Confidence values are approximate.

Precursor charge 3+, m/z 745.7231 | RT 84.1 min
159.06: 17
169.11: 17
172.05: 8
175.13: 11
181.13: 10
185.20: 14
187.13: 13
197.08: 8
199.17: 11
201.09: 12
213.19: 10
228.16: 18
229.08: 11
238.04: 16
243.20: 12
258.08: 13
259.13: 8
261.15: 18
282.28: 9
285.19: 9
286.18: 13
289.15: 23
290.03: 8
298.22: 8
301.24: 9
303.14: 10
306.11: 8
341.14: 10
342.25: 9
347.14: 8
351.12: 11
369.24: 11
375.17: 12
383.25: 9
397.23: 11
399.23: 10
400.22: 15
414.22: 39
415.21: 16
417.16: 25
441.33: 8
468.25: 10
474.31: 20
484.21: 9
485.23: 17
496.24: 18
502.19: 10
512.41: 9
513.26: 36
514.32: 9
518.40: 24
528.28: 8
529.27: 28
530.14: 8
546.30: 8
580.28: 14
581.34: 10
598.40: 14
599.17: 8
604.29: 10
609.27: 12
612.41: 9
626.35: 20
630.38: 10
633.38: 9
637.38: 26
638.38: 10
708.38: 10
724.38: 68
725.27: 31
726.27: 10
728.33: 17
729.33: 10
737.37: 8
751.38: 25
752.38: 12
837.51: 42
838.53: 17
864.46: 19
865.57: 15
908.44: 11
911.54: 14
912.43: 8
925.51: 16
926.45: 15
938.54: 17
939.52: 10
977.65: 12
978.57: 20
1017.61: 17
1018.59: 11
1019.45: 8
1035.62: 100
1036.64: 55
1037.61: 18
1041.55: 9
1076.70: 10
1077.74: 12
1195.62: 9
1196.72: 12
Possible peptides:
  LNWVIVEGEC(+57.02)PTLSYVVTR | 99%
PTMs: carbamidomethylation on C10; Theoretical neutral mass: 2234.1405 Da; Explained intensity: 42%; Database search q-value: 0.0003; Protein: Titin (TTN, Q8WZ42); Residues: 30112-30130
Peak annotations: 1035.62 = y9, 724.38 = y6, 1036.64 = y9 iso1, 837.51 = y7, 414.22 = b3, 513.26 = b4, 725.27 = y6 iso1, 637.38 = y5, 518.40 = y9^2+, 626.35 = b5, 474.31 = y4, 228.16 = b2, 496.24 = b4-17, 838.53 = y7 iso1, 938.54 = y8, 159.06 = W immonium, 911.54 = b8 or y16^2+, 598.40 = y10^2+ or a5, 375.17 = y3, 397.23 = b3-17, 175.13 = y1, 939.52 = y8 iso1, 638.38 = y5 iso1, 708.38 = b6-17, 1195.62 = y10, 514.32 = b4 iso1

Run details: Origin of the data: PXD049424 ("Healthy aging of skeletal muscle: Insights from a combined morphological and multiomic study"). Taxon: Homo sapiens. The sample: material: skeletal muscle biopsy; clinical group: healthy (no neuromuscular disorder); extract: whole tissue protein lysate, tryptic digest. The sample was digested using trypsin. Which instrument and fragmentation? Orbitrap Fusion Lumos and HCD. Fragment tolerance: 0.5 m/z.